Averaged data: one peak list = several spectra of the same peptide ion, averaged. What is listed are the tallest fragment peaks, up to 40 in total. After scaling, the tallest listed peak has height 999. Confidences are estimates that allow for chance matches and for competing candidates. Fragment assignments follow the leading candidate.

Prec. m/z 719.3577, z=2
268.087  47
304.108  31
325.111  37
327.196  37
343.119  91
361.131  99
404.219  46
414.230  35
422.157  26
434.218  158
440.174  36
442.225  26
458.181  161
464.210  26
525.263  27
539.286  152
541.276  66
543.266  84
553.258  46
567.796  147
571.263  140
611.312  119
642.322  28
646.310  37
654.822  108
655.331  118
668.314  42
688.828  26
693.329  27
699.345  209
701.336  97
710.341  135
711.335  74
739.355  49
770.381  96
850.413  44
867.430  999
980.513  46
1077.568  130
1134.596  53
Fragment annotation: 404.219 [y3], 541.276 [y4], 642.322 [y5], 699.345 [y6], 770.381 [y7], 867.430 [y8], 434.218 [y8++], 980.513 [y9], 1077.568 [y10], 539.286 [y10++], 567.796 [y11++], 611.312 [y12++], 654.822 [y13++], 304.108 [b3], 361.131 [b4], 458.181 [b5], 571.263 [b6], 668.314 [b7], 739.355 [b8], 646.310 [y13-NH3++], 343.119 [b4-H2O], 440.174 [b5-H2O], 553.258 [b6-H2O], 543.266 [a6], 710.341 [prec-H2O++], 655.331 [y13++ 13C]
Call: [Acetyl]-SSSGPLPAGTHQTR
How sure: 99%
Mods: acetylation on the N-terminus
Formula: C59H96N20O22
Calculated monoisotopic mass: 1436.7008 Da
Share of listed intensity explained: 85%
Bonds covered: 11 of 13
Order not fixed by the main ion series: Q12-R14

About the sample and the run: The sample originates from Zea mays. Fragmentation was carried out by CID.